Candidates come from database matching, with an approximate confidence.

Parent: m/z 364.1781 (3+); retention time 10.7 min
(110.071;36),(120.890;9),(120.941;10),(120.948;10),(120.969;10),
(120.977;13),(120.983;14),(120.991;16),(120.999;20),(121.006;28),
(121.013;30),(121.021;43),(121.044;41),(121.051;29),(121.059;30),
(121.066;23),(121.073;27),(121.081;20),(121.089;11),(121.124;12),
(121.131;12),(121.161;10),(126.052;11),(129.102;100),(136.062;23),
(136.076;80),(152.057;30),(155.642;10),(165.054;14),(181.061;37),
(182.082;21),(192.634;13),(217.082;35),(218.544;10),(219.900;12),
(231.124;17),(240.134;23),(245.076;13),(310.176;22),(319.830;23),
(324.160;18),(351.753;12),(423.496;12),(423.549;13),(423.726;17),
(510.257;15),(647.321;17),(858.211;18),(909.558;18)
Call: DEAKHAEKY
Chance of being right: 0.99
Modified residues: none; Elemental formula: C47H71N13O17; Monoisotopic mass: 1089.5091 Da; Precursor mass error: +3.1 ppm; Explained intensity: 25%; Cleavages seen: 5 of 8; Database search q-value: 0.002; From protein: Ras GTPase-activating protein nGAP (RASAL2, Q9UJF2); Residues the ladder does not order: D1-E2, A3-K4, A6-E7
Ions assigned: 136.08 [immonium Y], 110.07 [immonium H], 217.08 [a2+], 310.18 [y2+], 182.08 [y1+], 324.16 [y5++], 647.32 [y5+], 423.73 [y7++], 510.26 [y4+], 245.08 [b2+]

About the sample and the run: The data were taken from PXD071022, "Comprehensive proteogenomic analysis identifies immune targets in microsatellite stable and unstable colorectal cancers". The sample comes from Homo sapiens. Protease: none. Mass spectrometer used: Orbitrap Ascend.